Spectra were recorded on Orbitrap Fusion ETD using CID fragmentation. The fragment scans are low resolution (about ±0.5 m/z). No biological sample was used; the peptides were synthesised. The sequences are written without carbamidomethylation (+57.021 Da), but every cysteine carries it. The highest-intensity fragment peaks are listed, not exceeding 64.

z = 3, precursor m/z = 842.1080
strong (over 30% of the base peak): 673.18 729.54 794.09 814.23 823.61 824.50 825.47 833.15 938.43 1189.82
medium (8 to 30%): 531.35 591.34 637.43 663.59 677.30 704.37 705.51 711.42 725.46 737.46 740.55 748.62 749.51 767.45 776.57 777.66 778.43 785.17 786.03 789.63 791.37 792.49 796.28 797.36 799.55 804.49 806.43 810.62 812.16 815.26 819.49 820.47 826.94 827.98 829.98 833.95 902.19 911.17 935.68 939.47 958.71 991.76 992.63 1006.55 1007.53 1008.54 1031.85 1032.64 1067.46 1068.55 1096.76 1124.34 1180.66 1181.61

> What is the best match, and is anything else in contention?
AGAQTLLTFRDVAIEFSLEEWK, probability 0.99

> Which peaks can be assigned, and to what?
y4 = 591.34 | b12++ or b7-H2O = 637.43 | b13++ = 673.18 | y5 = 704.37 | y5 iso1 = 705.51 | b14++ = 729.54 | y6 = 791.37 | b15++ = 794.09 | b17++ = 911.17 | y15++ = 935.68 | y7 = 938.43 | y7 iso1 = 939.47 | y8 = 1067.46 | y8 iso1 = 1068.55 | b20++ = 1096.76 | y9 or b21-H2O++ = 1180.66 | b21++ = 1189.82